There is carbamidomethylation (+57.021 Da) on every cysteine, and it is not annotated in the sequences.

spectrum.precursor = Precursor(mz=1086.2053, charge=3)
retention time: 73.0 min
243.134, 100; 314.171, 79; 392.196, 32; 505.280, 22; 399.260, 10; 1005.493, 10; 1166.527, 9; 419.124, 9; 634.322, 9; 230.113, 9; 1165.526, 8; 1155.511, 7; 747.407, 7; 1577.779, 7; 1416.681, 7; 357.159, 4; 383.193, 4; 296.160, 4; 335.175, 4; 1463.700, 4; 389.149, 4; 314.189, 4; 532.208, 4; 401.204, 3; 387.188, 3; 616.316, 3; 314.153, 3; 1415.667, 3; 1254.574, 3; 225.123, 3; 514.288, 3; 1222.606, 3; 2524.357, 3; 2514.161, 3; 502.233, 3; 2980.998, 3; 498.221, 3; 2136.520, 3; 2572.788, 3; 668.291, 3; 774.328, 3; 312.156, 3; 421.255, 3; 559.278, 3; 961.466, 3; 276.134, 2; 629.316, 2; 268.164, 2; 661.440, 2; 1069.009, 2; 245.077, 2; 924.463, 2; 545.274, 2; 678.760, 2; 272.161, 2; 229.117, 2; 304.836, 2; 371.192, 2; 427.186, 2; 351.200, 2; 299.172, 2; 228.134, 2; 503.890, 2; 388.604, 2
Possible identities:
- LEALSDWTTENLHAVIAQVCEELEIGMGK 0.90
Elemental formula: C141H226N36O48S2 | Precursor mass error: +4.6 ppm | Matched intensity: 74% | Cleavages seen: 13 of 28 | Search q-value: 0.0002 | Source protein: Glutamate--tRNA ligase (gltX, A0ABR9Z1S9) | Location: 398-426
Matched peaks:
243.134, 100 (b2); 314.171, 79 (b3); 392.196, 32 (y4); 505.280, 22 (y5); 399.260, 10 (n/a); 1005.493, 10 (y9); 1166.527, 9 (y10 M+1); 419.124, 9 (internal-CEE); 634.322, 9 (y6); 230.113, 9 (n/a); 1165.526, 8 (y10); 1155.511, 7 (n/a); 747.407, 7 (y7); 1577.779, 7 (n/a); 1416.681, 7 (n/a); 357.159, 4 (n/a); 383.193, 4 (n/a); 296.160, 4 (b3-H2O); 335.175, 4 (y3); 1463.700, 4 (y13); 389.149, 4 (internal-SDW); 314.189, 4 (n/a); 532.208, 4 (internal-CEEL); 401.204, 3 (internal-EALS); 387.188, 3 (internal-ALSD); 616.316, 3 (y6-H2O); 314.153, 3 (n/a); 1415.667, 3 (y25^2); 1254.574, 3 (n/a); 225.123, 3 (b2-H2O); 514.288, 3 (b5); 1222.606, 3 (n/a); 2524.357, 3 (n/a); 2514.161, 3 (n/a); 502.233, 3 (internal-LSDW); 2980.998, 3 (n/a); 498.221, 3 (n/a); 2136.520, 3 (n/a); 2572.788, 3 (n/a); 668.291, 3 (n/a); 774.328, 3 (n/a); 312.156, 3 (n/a); 421.255, 3 (internal-LHAV); 559.278, 3 (n/a); 961.466, 3 (n/a); 276.134, 2 (n/a); 629.316, 2 (b6); 268.164, 2 (n/a); 661.440, 2 (n/a); 1069.009, 2 (n/a); 245.077, 2 (n/a); 924.463, 2 (b17-NH3^2); 545.274, 2 (n/a); 678.760, 2 (n/a); 272.161, 2 (internal-ALS); 229.117, 2 (n/a); 304.836, 2 (n/a); 371.192, 2 (n/a); 427.186, 2 (n/a); 351.200, 2 (n/a); 299.172, 2 (internal-AQV); 228.134, 2 (internal-NL); 503.890, 2 (n/a); 388.604, 2 (n/a)

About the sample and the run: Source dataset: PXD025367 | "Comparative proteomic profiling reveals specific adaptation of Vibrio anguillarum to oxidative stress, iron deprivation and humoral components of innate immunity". Sampled organism(s): Vibrio anguillarum. The digesting enzyme was trypsin. The mass spectrometer used was Q Exactive, with HCD as the fragmentation method.